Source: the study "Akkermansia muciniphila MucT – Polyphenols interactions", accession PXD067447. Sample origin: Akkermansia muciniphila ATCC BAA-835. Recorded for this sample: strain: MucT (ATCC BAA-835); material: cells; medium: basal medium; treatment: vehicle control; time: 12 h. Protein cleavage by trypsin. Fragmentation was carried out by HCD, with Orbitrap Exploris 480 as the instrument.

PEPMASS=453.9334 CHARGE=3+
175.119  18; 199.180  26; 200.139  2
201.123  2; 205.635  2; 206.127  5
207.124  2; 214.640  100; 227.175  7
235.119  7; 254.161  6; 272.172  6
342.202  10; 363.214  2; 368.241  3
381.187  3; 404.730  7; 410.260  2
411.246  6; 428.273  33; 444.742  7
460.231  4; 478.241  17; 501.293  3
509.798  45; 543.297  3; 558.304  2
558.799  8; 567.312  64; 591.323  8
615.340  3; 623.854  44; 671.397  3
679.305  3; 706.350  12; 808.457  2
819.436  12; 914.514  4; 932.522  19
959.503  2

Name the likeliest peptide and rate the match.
{"ILDLPHKDPRR": "99%"}

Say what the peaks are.
175.12 (y1) | 428.27 (y3) | 214.64 (y3 2+) | 543.30 (y4) | 671.40 (y5) | 808.46 (y6) | 404.73 (y6 2+) | 509.80 (y8 2+) | 567.31 (y9 2+) | 623.85 (y10 2+) | 227.18 (b2) | 342.20 (b3) | 932.52 (b8) | 410.26 (y3-H2O) | 411.25 (y3-NH3) | 206.13 (y3-NH3 2+) | 444.74 (y7-NH3 2+) | 558.30 (y9-H2O 2+) | 558.80 (y9-NH3 2+) | 615.34 (y10-NH3 2+) | 914.51 (b8-H2O) | 199.18 (a2) | 207.12 (PH-CO internal) | 235.12 (PH internal) | 254.16 (PR internal) | 363.21 (PHK internal) | 381.19 (HKD internal) | 478.24 (PHKD internal)

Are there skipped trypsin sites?
2, on the C-terminal side of K7 and R10.

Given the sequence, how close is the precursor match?
Calculated m/z: 453.9334; error: +0.1 ppm.

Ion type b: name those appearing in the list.
b2, b3 and b8.

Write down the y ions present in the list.
y1, y3, y4, y5, y6, y8, y9 and y10.